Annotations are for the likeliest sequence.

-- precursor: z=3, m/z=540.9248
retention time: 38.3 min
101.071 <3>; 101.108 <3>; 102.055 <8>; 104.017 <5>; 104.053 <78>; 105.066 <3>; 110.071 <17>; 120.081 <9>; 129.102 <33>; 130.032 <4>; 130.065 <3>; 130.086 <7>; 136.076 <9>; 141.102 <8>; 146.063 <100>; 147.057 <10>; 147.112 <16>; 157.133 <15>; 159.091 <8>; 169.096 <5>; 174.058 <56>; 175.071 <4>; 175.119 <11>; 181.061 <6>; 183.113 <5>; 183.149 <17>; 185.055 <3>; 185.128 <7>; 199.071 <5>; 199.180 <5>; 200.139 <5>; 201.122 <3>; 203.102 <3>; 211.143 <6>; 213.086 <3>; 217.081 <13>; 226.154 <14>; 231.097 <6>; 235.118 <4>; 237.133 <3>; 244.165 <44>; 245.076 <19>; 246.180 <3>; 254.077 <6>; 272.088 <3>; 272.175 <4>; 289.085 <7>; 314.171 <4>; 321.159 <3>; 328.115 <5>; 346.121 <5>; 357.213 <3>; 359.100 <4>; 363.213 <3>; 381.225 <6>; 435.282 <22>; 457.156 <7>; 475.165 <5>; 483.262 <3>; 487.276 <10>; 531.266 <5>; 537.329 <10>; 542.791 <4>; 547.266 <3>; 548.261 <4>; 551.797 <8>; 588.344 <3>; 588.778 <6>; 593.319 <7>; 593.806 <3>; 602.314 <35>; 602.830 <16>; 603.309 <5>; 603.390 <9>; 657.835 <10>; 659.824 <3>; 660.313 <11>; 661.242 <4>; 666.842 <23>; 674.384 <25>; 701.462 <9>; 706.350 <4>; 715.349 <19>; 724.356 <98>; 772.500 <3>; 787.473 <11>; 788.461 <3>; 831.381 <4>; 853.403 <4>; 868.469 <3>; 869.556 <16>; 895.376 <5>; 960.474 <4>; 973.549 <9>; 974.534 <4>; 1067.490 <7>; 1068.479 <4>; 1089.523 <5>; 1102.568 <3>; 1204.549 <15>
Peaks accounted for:
y1 +K	147.112
y2 +P	244.165
y3 +H	381.225
y4 +R	537.329
y5 +H	674.384
y6 +I	787.473
y7 +W	973.549
y7²⁺	487.276
y8²⁺ +E	551.797
y10²⁺ +ET	666.842
y11²⁺ +D	724.356
b1 +[Acetyl]-M	174.058
b2 +D	289.085
y1-H2O	129.102
y1-NH3	130.086
y2-H2O	226.154
y3-H2O	363.213
y8-H2O²⁺	542.791
y9-H2O²⁺	593.319
y9-NH3²⁺	593.806
y10-H2O²⁺	657.835
y11-H2O²⁺	715.349
a1	146.063
int(ET-CO)	203.102
int(ET-H2O)	213.086
int(DE-CO)	217.081
int(ET)	231.097
int(HP)	235.118
int(DE)	245.076
int(DET-H2O)	328.115
int(DET)	346.121
int(DETE)	475.165
imm(K)	101.108
imm(E)	102.055
imm(M)	104.053
imm(H)	110.071
imm(W)	159.091
Best candidate: [Acetyl]-MDETEWIHRHPK, near certain
Formula: C71H105N21O21S
Error: +0.7 ppm
Matched intensity: 63%
Order not fixed by the main ion series: E3-T4

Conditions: The sample was obtained from Homo sapiens. Experimental condition: material: ejaculated spermatozoa. Peptides were generated by digestion with trypsin. Precursor fragmentation: HCD.